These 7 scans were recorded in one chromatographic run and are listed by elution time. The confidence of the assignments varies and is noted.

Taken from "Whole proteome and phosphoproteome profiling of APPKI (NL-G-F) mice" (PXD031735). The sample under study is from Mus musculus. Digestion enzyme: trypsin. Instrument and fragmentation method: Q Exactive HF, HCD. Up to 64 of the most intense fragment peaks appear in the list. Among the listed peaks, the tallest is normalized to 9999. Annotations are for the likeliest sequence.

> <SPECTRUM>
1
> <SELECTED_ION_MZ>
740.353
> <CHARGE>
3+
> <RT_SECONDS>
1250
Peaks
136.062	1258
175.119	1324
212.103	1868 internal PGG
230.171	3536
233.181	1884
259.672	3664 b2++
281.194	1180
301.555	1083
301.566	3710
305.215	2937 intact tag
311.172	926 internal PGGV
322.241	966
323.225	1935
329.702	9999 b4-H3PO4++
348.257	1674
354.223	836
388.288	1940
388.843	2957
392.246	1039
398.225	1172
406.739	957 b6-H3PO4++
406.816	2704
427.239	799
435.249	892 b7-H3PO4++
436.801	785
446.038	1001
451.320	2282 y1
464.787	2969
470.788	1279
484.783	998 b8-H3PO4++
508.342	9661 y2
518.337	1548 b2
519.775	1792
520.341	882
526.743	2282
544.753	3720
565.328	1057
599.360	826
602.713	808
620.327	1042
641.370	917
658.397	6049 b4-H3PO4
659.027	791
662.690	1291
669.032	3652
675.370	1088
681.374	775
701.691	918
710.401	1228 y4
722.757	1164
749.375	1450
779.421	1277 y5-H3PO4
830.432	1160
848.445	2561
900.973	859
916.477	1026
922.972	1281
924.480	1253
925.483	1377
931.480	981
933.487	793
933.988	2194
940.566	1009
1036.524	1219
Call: [+304.2071]-GRAS[+79.9663]PGGVSTSS[+79.9663]SDGK[+304.2071] with an M+1 precursor - 30% or [+304.2071]-GRAS[+79.9663]PGGVS[+79.9663]TSSSDGK[+304.2071] with an M+1 precursor - 5% or another sequence or form - 65%
The site of the modification is ambiguous.

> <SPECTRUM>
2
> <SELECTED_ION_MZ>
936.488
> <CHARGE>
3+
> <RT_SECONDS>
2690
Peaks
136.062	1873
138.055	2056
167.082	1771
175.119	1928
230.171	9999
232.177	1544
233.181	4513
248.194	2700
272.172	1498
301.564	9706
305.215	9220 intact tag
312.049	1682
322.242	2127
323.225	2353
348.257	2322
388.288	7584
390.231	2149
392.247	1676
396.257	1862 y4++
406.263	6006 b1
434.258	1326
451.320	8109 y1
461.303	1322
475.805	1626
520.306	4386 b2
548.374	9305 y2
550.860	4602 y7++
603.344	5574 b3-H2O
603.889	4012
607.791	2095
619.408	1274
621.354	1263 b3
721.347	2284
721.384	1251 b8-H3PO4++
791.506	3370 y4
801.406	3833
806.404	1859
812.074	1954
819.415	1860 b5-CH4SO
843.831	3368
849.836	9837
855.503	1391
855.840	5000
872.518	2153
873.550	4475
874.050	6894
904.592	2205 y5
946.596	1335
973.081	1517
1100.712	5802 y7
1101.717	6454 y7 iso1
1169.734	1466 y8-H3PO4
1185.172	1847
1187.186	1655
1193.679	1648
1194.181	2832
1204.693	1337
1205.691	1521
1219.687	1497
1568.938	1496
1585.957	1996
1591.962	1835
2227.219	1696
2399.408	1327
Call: [+304.2071]-TNTM[+15.9949]N[+0.9840]GS[+79.9663]K[+304.2071]S[+79.9663]PVISRPK[+304.2071] with an M+1 precursor - 75% or [+304.2071]-TNT[+79.9663]M[+15.9949]NGSK[+304.2071]S[+79.9663]PVISRPK[+304.2071] with an M+2 precursor - 10% or another sequence or form - 15%

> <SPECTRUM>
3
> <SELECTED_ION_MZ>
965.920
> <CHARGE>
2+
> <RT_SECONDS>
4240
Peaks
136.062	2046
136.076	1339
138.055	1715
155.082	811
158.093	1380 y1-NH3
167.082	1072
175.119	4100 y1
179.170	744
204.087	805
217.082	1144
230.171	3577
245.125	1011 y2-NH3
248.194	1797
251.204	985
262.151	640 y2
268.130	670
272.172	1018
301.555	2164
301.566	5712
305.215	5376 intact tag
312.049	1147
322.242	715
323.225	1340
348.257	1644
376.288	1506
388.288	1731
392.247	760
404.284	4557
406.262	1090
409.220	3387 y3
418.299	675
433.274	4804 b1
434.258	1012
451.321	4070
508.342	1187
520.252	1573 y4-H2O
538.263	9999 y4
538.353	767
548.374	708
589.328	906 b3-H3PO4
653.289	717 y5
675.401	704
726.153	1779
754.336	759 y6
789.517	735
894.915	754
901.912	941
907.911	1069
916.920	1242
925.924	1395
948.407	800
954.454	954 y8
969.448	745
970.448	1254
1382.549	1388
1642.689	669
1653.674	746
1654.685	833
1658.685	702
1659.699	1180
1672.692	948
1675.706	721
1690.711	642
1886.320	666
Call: [+304.2071]-QSS[+79.9663]C[+57.0215]ESITDEFSR with an M+1 precursor - 70% or [+304.2071]-QS[+79.9663]SC[+57.0215]ESITDEFSR with an M+1 precursor - 30%
The site of the modification is ambiguous.

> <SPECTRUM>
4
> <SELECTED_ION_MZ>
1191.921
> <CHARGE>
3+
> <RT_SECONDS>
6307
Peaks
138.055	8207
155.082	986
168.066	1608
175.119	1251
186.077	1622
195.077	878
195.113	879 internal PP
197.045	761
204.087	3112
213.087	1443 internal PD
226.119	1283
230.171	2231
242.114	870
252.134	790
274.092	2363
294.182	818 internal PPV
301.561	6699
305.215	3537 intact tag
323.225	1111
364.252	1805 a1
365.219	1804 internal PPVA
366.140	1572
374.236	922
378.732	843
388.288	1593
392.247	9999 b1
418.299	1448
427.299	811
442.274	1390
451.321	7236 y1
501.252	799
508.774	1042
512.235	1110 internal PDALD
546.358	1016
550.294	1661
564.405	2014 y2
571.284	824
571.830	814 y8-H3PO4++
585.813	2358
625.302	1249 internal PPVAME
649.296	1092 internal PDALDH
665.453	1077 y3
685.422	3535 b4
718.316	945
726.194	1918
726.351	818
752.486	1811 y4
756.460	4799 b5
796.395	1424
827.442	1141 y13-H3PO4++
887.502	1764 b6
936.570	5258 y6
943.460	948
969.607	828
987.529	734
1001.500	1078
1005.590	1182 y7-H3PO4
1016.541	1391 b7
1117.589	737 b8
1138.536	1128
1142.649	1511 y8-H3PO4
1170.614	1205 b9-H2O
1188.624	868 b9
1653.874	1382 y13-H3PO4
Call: [+304.2071]-SPPVAMETASTGM[+15.9949]AAVPDALDHS[+79.9663]PSSTLK[+304.2071] with an M+1 precursor - 99%
Calculated mass: 3571.7436 Da; Order not fixed by the main ion series: P2-V4, S10-S23, P24-S25

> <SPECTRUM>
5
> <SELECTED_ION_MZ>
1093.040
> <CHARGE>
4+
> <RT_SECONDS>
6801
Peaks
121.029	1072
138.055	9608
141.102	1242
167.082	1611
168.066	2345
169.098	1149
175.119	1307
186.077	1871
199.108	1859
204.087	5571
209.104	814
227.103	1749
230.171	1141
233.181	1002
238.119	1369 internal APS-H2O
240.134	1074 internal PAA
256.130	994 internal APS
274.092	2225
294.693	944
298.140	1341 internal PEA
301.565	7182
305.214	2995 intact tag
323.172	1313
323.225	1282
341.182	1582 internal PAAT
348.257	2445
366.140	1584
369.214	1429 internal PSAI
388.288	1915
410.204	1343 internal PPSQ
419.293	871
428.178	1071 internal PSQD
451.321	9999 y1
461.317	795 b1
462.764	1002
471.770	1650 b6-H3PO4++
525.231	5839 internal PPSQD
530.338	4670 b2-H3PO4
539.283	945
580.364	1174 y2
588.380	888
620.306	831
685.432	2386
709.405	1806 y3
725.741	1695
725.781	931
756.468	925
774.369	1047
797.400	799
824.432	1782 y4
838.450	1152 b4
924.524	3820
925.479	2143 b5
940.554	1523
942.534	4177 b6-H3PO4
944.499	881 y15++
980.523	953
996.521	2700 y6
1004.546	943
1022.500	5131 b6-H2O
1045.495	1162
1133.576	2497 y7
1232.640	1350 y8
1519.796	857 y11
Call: [+304.2071]-RS[+79.9663]PLSDPPSQDPT[+79.9663]PAATPEAPSAISTVVHATDEEK[+304.2071] with an M+2 precursor - 40% or [+304.2071]-RS[+79.9663]PLSDPPSQDPTPAAT[+79.9663]PEAPSAISTVVHATDEEK[+304.2071] with an M+2 precursor - 30% or [+304.2071]-RS[+79.9663]PLSDPPS[+79.9663]QDPTPAATPEAPSAISTVVHATDEEK[+304.2071] with an M+2 precursor - 15% or another sequence or form - 15%
The site of the modification is ambiguous.

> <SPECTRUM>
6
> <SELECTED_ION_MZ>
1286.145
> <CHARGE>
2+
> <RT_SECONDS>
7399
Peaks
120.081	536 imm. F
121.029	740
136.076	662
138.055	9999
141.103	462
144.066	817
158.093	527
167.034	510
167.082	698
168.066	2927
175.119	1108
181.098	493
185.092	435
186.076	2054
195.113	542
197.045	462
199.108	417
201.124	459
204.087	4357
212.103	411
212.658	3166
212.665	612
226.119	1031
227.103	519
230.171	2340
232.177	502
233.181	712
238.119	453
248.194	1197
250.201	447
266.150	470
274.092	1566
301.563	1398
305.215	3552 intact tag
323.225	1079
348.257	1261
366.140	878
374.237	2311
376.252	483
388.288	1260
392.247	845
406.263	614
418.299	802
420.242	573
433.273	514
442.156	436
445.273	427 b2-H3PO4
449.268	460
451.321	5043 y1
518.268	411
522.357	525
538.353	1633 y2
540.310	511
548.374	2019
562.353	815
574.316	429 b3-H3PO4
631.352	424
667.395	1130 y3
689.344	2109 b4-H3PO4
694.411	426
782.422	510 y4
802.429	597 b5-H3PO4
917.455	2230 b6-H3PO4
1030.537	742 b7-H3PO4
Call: [+304.2071]-S[+79.9663]AEDLDLLNASFQDESK[+304.2071] with an M+1 precursor - 55% or another sequence or form - 45%

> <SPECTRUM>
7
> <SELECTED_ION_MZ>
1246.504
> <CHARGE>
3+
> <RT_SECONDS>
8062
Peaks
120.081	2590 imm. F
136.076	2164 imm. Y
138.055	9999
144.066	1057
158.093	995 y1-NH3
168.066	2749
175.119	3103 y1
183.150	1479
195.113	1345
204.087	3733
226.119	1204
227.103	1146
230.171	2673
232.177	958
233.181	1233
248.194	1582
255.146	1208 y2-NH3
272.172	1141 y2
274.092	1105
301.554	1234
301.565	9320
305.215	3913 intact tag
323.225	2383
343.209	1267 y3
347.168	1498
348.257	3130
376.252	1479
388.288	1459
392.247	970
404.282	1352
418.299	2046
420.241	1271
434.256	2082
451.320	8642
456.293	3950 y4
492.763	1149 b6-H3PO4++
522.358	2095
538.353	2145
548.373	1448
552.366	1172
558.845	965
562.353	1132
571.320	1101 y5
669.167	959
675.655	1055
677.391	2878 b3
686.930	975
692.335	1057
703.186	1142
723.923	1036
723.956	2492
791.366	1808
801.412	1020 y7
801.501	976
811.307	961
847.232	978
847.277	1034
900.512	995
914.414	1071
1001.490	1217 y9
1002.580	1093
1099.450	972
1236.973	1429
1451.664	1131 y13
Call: [+304.2071]-RTDS[+79.9663]THS[+79.9663]S[+79.9663]NESEYTFSSEFAETEDIAPR - 15% or [+304.2071]-RTDS[+79.9663]THS[+79.9663]SNES[+79.9663]EYTFSSEFAETEDIAPR - 15% or [+304.2071]-RTDST[+79.9663]HS[+79.9663]S[+79.9663]NESEYTFSSEFAETEDIAPR - 10% or [+304.2071]-RTDST[+79.9663]HS[+79.9663]SNES[+79.9663]EYTFSSEFAETEDIAPR - 10% or another sequence or form - 50%
The site of the modification is ambiguous.